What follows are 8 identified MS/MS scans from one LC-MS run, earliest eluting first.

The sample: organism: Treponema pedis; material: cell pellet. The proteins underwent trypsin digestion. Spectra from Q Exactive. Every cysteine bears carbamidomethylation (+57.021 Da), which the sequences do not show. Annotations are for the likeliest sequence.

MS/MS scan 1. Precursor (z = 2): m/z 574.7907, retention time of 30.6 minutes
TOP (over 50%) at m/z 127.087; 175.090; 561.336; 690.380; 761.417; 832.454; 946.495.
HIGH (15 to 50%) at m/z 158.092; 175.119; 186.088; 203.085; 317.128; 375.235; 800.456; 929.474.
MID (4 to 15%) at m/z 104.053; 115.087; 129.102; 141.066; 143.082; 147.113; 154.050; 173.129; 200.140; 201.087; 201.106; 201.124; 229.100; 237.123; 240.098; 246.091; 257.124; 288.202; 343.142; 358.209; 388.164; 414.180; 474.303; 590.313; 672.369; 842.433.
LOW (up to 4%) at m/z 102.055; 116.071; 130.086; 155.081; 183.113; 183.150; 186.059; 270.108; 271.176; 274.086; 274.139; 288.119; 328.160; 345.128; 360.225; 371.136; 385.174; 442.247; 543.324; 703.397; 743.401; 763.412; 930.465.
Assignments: 102.055 imm. E, 104.053 imm. M, 115.087 int. AA-CO, 143.082 int. AA, 158.092 y1-NH3, 173.129 int. SI-CO, 175.090 a2, 175.119 y1, 183.113 int. SI-H2O, 186.088 int. NA, 201.087 int. AE, 201.124 int. SI, 203.085 b2, 246.091 int. MN, 257.124 int. NAA, 270.108 int. AES-H2O, 271.176 y2-NH3, 274.139 int. SVS, 288.119 int. AES, 288.202 y2, 317.128 b3, 358.209 y3-NH3, 371.136 b4-NH3, 375.235 y3, 388.164 b4, 474.303 y4, 543.324 y5-H2O, 561.336 y5, 672.369 y6-H2O, 690.380 y6, 743.401 y7-H2O, 761.417 y7, 832.454 y8, 929.474 y9-NH3, 946.495 y9
Top candidate: AMNAAESVSIR
Confidence: almost certain

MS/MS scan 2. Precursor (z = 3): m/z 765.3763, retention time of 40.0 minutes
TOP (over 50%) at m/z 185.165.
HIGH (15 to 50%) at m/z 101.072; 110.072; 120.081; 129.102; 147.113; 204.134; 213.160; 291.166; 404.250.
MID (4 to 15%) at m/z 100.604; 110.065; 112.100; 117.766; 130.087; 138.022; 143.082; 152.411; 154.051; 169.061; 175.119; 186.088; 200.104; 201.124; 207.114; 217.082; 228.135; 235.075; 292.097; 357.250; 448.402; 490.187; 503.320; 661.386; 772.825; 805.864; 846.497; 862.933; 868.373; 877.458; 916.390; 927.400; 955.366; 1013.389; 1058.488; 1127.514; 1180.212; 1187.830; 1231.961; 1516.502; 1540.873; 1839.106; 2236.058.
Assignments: 101.072 imm. Q, 110.072 imm. H, 120.081 imm. F, 129.102 y1-H2O, 130.087 y1-NH3, 147.113 y1, 185.165 a2, 186.088 int. QG, 200.104 int. AQ, 201.124 int. TV, 204.134 y2, 213.160 b2, 228.135 int. VQ, 235.075 int. SM[+15.9949], 291.166 y3, 292.097 int. SM[+15.9949]G, 404.250 y4, 503.320 y5, 661.386 y7
Top candidate: LVQGSAQHSSM[+15.9949]GSFAEGTVLSGK
Confidence: highly likely

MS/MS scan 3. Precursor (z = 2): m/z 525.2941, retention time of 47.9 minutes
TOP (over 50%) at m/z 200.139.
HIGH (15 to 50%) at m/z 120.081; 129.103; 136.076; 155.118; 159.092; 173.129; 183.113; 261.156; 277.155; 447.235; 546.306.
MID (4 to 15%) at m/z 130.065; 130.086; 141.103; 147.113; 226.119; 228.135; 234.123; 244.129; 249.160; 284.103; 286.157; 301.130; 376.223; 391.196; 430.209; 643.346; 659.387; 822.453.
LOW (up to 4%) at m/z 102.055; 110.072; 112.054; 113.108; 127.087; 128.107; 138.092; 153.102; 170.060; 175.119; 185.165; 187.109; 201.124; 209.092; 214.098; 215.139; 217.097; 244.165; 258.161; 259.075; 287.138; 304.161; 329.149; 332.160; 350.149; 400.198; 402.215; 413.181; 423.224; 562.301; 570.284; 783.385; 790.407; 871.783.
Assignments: 129.103 y1-H2O, 130.086 y1-NH3, 136.076 imm. Y, 147.113 y1, 159.092 imm. W, 200.139 a2, 228.135 b2, 244.129 y2-NH3, 249.160 int. IY-CO, 258.161 int. VW-CO, 261.156 y2, 277.155 int. IY, 286.157 int. VW, 301.130 int. WN, 376.223 int. YLV, 391.196 b3, 400.198 int. VWN, 430.209 y3-NH3, 447.235 y3, 546.306 y4, 562.301 int. YLVW, 659.387 y5, 822.453 y6
Top candidate: NIYLVWNK
Confidence: almost certain

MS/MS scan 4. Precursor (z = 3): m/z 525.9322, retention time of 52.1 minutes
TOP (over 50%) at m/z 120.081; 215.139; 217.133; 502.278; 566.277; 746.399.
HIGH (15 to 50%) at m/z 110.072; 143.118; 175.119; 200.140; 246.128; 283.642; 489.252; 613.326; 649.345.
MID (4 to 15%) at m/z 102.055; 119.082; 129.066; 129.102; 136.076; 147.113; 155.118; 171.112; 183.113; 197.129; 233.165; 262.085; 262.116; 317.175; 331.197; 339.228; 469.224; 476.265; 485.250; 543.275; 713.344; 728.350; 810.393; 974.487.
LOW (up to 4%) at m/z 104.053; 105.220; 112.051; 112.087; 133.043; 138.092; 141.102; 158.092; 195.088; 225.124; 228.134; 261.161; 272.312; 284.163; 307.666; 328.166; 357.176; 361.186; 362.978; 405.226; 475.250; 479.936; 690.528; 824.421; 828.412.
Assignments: 104.053 imm. M, 110.072 imm. H, 112.087 imm. R-NH3, 120.081 imm. F, 133.043 imm. C(cam), 158.092 y1-NH3, 175.119 y1, 200.140 a2, 228.134 b2, 476.265 y4, 613.326 y5, 728.350 y6, 810.393 y7-NH3, 974.487 y8
Top candidate: NLTCIFVDHGLMR
Confidence: almost certain

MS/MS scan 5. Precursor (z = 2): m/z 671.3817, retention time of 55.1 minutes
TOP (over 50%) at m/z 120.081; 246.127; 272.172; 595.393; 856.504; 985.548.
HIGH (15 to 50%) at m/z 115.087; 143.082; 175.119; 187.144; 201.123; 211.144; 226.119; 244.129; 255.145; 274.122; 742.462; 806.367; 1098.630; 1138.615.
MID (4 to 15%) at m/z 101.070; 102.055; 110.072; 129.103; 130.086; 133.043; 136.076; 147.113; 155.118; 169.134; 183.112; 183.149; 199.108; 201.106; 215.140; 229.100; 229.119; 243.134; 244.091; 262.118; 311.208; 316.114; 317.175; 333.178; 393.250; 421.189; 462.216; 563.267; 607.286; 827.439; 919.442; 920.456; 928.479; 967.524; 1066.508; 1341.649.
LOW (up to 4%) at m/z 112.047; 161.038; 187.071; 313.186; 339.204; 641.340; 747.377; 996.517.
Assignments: 102.055 imm. E, 115.087 a2, 120.081 imm. F, 143.082 b2, 175.119 y1, 183.149 int. PL-CO, 187.144 int. TI-CO, 211.144 int. PL, 215.140 int. TI, 226.119 b3-H2O, 243.134 int. IE, 244.091 int. EN, 244.129 b3, 255.145 y2-NH3, 262.118 int. NF, 272.172 y2, 339.204 b4-H2O, 595.393 y5, 742.462 y6, 856.504 y7, 985.548 y8, 1098.630 y9
Top candidate: AATIENFPLIPR
Confidence: almost certain
Likely co-fragmented peptide: CLFLGWTEGEK [z=2] - 147.113 y1, 274.122 b2, 333.178 y3, 421.189 b3, 462.216 y4, 563.267 y5, 806.367 y7

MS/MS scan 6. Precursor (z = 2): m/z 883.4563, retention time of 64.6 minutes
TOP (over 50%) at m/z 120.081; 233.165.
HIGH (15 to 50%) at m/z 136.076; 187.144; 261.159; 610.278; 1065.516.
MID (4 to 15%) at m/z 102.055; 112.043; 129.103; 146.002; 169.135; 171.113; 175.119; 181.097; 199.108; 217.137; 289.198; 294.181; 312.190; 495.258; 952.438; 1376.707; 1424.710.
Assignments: 102.055 imm. E, 120.081 imm. F, 129.103 y1-H2O, 171.113 int. PT-CO, 181.097 int. PT-H2O, 199.108 int. PT, 233.165 a2, 261.159 b2, 294.181 int. PTI-H2O, 312.190 int. PTI, 495.258 y4, 610.278 y5, 952.438 y8, 1065.516 y9, 1376.707 y12
Top candidate: FIEPTILDNIDFNSK
Confidence: highly likely

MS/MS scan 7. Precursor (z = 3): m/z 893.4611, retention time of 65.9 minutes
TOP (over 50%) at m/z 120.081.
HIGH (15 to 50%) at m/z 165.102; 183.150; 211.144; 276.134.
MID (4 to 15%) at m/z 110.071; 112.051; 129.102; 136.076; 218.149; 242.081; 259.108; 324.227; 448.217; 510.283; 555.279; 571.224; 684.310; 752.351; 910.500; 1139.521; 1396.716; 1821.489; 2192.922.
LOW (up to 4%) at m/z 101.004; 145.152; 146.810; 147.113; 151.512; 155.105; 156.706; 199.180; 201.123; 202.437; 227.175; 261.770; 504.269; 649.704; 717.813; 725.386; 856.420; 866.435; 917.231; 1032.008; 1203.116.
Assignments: 110.071 imm. H, 120.081 imm. F, 129.102 y1-H2O, 136.076 imm. Y, 147.113 y1, 183.150 int. PL-CO, 199.180 int. LI-CO, 201.123 y2-NH3, 211.144 int. PL, 218.149 y2, 227.175 int. LI, 259.108 b2-NH3, 276.134 b2, 324.227 int. PLI, 448.217 y9-H2O(2+), 555.279 y5, 725.386 y7, 856.420 y8, 1032.008 y19-NH3(2+), 1396.716 y13
Top candidate: FQPLIFNDGHIIQIEGMGISSYAK
Confidence: highly likely

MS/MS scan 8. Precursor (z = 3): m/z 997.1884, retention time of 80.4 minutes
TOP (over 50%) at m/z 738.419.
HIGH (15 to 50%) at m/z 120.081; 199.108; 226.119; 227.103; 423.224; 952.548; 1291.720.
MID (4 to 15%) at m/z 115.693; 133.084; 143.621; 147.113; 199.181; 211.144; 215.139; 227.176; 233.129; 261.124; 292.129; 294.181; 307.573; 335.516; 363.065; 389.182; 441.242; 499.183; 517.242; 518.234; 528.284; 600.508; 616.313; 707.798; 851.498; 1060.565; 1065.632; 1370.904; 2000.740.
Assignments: 120.081 imm. F, 147.113 y1, 199.108 int. PE-CO, 199.181 a2, 211.144 int. IP, 215.139 int. IT, 226.119 int. PQ, 227.103 int. PE, 227.176 b2, 233.129 int. PY-CO, 261.124 int. PY, 292.129 int. QY, 294.181 y2, 389.182 int. PQY, 441.242 y3, 517.242 int. PQYQ, 528.284 y4, 738.419 y6, 851.498 y7, 952.548 y8, 1060.565 b9, 1065.632 y9, 1291.720 y11
Top candidate: IIFPQYQVAPYSSGM[+15.9949]PEITIPLSFFK
Confidence: highly likely